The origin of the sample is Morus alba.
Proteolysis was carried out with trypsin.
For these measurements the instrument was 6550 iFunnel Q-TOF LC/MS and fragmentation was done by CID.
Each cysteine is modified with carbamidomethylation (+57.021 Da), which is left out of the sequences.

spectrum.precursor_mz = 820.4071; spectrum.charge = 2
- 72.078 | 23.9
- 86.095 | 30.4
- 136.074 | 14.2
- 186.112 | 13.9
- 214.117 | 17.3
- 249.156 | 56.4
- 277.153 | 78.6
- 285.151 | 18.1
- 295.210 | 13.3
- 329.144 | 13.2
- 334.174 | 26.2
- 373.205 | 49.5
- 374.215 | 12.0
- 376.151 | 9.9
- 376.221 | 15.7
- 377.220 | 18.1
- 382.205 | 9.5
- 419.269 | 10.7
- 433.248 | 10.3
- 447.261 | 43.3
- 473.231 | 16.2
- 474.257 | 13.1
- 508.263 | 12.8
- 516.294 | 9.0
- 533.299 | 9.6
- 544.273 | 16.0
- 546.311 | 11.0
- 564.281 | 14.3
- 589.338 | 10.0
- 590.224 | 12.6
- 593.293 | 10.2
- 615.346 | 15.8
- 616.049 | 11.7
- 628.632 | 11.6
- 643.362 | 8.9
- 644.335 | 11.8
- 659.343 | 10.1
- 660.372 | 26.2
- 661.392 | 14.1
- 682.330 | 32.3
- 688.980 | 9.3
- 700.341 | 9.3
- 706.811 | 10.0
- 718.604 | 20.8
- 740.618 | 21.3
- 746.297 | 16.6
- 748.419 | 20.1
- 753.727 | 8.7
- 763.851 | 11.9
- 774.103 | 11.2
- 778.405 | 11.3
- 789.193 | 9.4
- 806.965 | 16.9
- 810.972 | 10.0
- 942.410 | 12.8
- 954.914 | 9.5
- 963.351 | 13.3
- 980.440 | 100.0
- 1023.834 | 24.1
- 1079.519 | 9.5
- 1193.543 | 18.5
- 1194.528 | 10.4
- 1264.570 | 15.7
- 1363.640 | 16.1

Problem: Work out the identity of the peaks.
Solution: 72.078 = imm V; 86.095 = imm L/I; 136.074 = imm Y; 214.117 = int. NV; 249.156 = a2; 277.153 = b2; 334.174 = int. YVA; 373.205 = y3; 376.151 = int. PYD; 376.221 = b3; 382.205 = int. ANVP; 447.261 = b4; 474.257 = y4; 544.273 = b5-NH3; 660.372 = b6; 682.330 = y12++; 763.851 = y13++; 980.440 = y8; 1079.519 = y9; 1193.543 = y10; 1264.570 = y11; 1363.640 = y12

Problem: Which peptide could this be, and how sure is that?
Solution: IYVANVPYDMTPEK
Confidence: very strong

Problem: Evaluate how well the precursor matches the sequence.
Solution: The calculated m/z is 820.4054, so the error is +2.0 ppm.

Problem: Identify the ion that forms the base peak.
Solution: You are looking at y8 at m/z 980.440, which corresponds to the last 8 residues (PYDMTPEK), charge 1+.

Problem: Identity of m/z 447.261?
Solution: Peak m/z 447.261 -> b4: the first 4 residues (IYVA), charge 1+.

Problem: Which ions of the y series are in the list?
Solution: y3, y4, y8, y9, y10, y11, y12 and y13.